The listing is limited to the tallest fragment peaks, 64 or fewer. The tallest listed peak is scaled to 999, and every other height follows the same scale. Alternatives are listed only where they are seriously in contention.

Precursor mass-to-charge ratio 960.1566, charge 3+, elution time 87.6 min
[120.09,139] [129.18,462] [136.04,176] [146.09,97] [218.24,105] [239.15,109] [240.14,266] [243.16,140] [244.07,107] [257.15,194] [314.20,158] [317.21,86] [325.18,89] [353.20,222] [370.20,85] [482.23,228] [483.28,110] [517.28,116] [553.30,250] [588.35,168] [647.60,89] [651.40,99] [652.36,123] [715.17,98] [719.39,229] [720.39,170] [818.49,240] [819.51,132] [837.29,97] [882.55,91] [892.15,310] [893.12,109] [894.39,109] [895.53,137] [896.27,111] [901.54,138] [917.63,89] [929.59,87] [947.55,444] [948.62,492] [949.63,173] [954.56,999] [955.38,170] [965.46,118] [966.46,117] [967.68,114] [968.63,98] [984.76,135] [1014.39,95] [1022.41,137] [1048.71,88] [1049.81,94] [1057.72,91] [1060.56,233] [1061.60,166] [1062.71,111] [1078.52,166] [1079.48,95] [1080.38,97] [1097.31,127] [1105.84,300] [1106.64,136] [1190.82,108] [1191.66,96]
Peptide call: QQLEAVNEAIKSYESQIEVMAAEVAK
Chance of being right: 0.99
PTMs: none | Elemental formula: C124H204N32O44S | Calculated mass: 2877.4430 Da | Mass error: +1.7 ppm | Explained intensity: 61% | Backbone bonds with an ion: 15 of 25 | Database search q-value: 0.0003 | From protein: Structural maintenance of chromosomes protein 2 (SMC2, O95347) | Residues: 838-863 | Order not fixed by the main ion series: A5-V6, E8-A9, K11-Q16, A22-E23, A25-K26
Explained peaks: 218.24 is y2, 317.21 is y3, 517.28 is y5, 588.35 is y6, 719.39 is y7, 818.49 is y8, 947.55 is y9, 1060.56 is y10, 892.15 is y16²⁺, 948.62 is y17²⁺, 1048.71 is y19²⁺, 1105.84 is y20²⁺, 1190.82 is y22²⁺, 257.15 is b2, 370.20 is b3, 239.15 is b2-H2O, 240.14 is b2-NH3, 353.20 is b3-NH3, 482.23 is b4-NH3, 553.30 is b5-NH3, 651.40 is b6-H2O, 652.36 is b6-NH3, 965.46 is b9-H2O, 129.18 is y1-H2O or b2²⁺, 954.56 is p-H2O³⁺, 136.04 is immonium Y, 819.51 is y8 iso1, 1061.60 is y10 iso1

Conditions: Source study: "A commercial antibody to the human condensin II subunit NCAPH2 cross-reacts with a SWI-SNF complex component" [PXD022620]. Source organism: Homo sapiens. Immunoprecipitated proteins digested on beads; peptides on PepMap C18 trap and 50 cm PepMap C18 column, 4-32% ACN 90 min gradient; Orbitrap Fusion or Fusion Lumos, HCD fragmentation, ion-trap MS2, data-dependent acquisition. The sample: extract: on-bead tryptic digest of immunoprecipitate; method: Orbitrap Fusion. The enzyme used for digestion was trypsin. MS/MS fragmentation: HCD. Low-resolution MS/MS; allow 0.5 m/z on fragment masses.